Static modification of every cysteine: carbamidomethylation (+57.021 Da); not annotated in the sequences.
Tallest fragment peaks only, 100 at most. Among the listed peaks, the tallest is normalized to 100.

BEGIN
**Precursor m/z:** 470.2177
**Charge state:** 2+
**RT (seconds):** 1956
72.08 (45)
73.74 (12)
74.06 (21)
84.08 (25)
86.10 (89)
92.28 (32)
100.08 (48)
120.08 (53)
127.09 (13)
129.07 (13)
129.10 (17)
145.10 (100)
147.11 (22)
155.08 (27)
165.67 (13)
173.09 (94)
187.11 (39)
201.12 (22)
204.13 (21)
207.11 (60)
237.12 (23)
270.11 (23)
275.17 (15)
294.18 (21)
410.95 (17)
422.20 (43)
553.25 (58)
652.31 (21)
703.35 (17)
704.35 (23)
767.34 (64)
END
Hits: {"ATDVMM[+15.9949]AGK": "90%", "ATDVM[+15.9949]MAGK": "10%"}
Positional isomers that this scan does not fully resolve.
Modified residues: oxidation on M6 | Mass error: +0.8 ppm | Explained intensity: 61% | Bond coverage: 7 of 8 | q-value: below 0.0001 | Order taken from the database: A1-T2
Ion assignments for the leading candidate: imm(V) = 72.08, imm(T) = 74.06, imm(K-NH3) = 84.08, internal-AG = 129.07, y1-H2O = 129.10, a2 = 145.10, y1 = 147.11, b2-H2O = 155.08, b2 = 173.09, y2-NH3 = 187.11, y2 = 204.13, b3-H2O = 270.11, y3 = 275.17, y4 = 422.20, y5 = 553.25, y6 = 652.31, y7-CH4SO = 703.35, y7 = 767.34

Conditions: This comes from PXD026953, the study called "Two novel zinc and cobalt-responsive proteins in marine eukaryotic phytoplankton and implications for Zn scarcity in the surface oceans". Sample details: organism: Thalassiosira pseudonana; strain: CCMP1335; material: whole cells; treatment: zinc added (no cobalt); time: log phase; medium: EDTA-buffered trace metal seawater medium. Digestion protease: trypsin. The measurements were made on Q Exactive.